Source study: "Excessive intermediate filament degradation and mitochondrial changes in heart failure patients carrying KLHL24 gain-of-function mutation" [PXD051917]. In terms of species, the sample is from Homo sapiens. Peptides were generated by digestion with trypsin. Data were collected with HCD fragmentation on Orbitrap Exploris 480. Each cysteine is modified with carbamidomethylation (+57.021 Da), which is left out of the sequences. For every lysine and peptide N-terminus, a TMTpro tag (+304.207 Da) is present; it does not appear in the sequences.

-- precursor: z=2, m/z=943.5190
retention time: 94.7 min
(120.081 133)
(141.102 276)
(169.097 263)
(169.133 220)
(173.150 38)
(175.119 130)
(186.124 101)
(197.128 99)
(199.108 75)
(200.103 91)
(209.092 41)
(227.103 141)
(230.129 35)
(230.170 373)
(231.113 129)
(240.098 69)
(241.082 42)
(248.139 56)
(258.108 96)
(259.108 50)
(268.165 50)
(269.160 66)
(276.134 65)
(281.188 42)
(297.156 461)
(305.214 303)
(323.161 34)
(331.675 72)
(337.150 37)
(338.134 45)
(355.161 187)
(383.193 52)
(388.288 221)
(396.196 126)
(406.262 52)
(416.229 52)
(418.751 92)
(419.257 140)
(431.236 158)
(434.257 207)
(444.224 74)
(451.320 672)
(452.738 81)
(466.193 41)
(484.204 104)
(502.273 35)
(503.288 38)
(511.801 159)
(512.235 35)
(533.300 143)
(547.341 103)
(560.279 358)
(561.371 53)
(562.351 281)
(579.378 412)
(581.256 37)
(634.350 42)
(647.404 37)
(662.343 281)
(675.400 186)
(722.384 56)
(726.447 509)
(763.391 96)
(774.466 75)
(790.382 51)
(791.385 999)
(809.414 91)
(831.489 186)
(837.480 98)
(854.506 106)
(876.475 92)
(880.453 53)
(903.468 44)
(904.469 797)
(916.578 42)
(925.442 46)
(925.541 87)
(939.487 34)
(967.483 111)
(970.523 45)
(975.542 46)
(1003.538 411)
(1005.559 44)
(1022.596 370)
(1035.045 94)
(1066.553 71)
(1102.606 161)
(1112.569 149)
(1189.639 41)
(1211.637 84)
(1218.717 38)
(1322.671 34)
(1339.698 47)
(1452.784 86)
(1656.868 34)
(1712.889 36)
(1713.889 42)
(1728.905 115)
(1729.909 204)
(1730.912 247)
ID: ELQVGIPVADEAGQR
Est. probability: 0.90
Not ruled out: none in contention
PTMs: only the fixed ones
Elemental formula: C75[13C]7H137N21[15N]2O27
Monoisotopic mass: 1885.0230 Da
Error: +0.2 ppm
Cleavages seen: 8 of 14
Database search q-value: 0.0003
Protein match: Sideroflexin-3 (SFXN3, Q9BWM7)
Taxon: Homo sapiens
Observed mass: 1885.023 Da
Order not shown by the fragments: I6-D10, A12-Q14
Peak annotations: 175.12 -> y1; 305.21 -> cleaved tag; 406.26 -> a1; 431.24 -> y4; 434.26 -> b1; 547.34 -> b2; 560.28 -> y5; 647.40 -> a3; 675.40 -> b3; 774.47 -> b4; 831.49 -> b5; 925.44 -> y9-17; 1112.57 -> y11; 1211.64 -> y12; 1322.67 -> y13-17; 1339.70 -> y13; 1452.78 -> y14